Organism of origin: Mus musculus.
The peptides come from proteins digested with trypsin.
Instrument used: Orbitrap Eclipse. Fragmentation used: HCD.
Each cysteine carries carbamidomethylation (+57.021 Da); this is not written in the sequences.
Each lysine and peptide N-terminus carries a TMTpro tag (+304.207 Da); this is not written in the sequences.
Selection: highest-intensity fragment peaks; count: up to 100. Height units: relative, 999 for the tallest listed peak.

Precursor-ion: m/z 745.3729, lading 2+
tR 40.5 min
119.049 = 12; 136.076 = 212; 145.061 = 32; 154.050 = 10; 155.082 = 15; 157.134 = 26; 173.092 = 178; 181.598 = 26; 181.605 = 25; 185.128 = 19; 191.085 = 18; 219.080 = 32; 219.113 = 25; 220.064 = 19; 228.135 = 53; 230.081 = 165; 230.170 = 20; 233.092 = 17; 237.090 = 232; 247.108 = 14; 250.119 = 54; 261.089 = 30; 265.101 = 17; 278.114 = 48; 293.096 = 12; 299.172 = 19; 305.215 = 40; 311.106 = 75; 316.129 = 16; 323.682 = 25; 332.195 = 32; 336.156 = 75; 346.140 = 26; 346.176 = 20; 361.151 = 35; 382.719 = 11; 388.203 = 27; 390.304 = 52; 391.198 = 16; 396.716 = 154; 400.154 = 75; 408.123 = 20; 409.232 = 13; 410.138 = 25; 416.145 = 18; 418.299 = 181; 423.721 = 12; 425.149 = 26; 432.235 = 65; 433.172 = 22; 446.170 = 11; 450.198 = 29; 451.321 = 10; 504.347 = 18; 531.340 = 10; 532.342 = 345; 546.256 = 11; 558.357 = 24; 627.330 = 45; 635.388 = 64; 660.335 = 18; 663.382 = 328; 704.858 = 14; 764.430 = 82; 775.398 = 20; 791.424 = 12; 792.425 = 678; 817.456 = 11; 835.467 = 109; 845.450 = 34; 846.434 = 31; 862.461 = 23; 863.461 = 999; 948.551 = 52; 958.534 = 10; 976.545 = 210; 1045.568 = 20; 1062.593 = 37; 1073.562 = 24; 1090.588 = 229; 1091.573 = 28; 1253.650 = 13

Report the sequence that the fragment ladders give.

Taking the precursor at m/z 745.3729 with its charge of 2+, we get a neutral mass of 1488.731 Da.

Here is the b series, read from the N-terminus and starting from a proton (1.007):
b1 418.299: +417.292 = L/I with the terminal +304.21
b2 532.342: +114.043 = N
b3 663.382: +131.040 = M
b4 792.425: +129.043 = E
b5 863.461: +71.036 = A
b6 976.545: +113.084 = L/I
b7 1090.588: +114.043 = N
b8 1253.650: +163.062 = Y
Last b -> MH+ - H2O (whole peptide): 218.08 = a mass that would fit A + M(+15.99), or M + S

Putting the steps together: LNMEALNY[218.08]. This is not a full sequence. Leu and Ile weigh the same, so both are written L.

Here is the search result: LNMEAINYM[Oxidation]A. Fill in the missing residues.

- M[Oxidation]A: calculated 218.073, observed 218.08
Peptide mass: 1488.728 Da (calculated).

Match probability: 0.99
Ion assignments: y2 (237.090); y3 (400.154); b1 (418.299); b2 (532.342); b3 (663.382); b4 (792.425); b5 (863.461); b6 (976.545); b7 (1090.588); b8 (1253.650); y2-CH4SO (173.092); y2-H2O (219.080); y3-CH4SO (336.156); y4-CH4SO (450.198); b4-NH3 (775.398); b5-H2O (845.450); b5-NH3 (846.434); b6-H2O (958.534); b7-NH3 (1073.562); a1 (390.304); a2 (504.347); a3 (635.388); a4 (764.430); a5 (835.467); a6 (948.551); a7 (1062.593); internal AI-CO (157.134); internal AI (185.128); internal IN (228.135); internal NY-CO (250.119); internal ME (261.089); internal NY (278.114); internal AIN (299.172); internal YM[Oxidation] (311.106); internal INY (391.198); internal NYM[Oxidation] (425.149); internal NMEA (446.170); Y immonium (136.076); cleaved tag (305.215)